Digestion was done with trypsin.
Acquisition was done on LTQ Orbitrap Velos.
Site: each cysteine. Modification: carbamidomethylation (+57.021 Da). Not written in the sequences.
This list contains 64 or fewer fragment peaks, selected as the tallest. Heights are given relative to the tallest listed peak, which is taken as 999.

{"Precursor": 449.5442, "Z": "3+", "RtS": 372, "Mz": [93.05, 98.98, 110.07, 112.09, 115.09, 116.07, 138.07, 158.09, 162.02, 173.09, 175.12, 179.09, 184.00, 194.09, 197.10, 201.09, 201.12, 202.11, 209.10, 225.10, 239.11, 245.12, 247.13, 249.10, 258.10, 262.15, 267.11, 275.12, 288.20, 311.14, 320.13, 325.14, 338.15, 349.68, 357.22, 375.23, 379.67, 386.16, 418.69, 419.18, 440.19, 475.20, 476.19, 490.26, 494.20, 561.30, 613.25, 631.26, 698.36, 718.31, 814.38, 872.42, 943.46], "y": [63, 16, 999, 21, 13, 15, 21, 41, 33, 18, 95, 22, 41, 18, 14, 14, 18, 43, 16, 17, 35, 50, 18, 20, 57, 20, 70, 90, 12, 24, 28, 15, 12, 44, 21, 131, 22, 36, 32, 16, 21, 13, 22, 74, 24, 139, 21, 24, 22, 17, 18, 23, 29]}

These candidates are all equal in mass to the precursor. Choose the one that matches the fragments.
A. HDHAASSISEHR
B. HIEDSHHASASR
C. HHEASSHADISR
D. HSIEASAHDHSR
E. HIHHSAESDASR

Candidate C. The b and y ion matches total 1 for A, 2 for B, 13 for C, 3 for D and 2 for E.

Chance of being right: 99%
Fragment matches:
110.07 Imm-H
112.09 Imm-R-NH3
138.07 b2++
158.09 y1-NH3
173.09 internal EA-CO
175.12 y1
197.10 internal SH-CO
201.09 internal EA
201.12 internal IS
209.10 internal HA
225.10 internal SH
239.11 internal HE-CO
245.12 y2-NH3
247.13 a2
249.10 internal HE-H2O
262.15 y2
267.11 internal HE
275.12 b2
320.13 internal HEA-H2O
325.14 b6++
338.15 internal HEA
349.68 y6++
357.22 y3-H2O
375.23 y3
386.16 b3-H2O
475.20 b4
490.26 y4
561.30 y5
631.26 b6-H2O
698.36 y6
872.42 y8
943.46 y9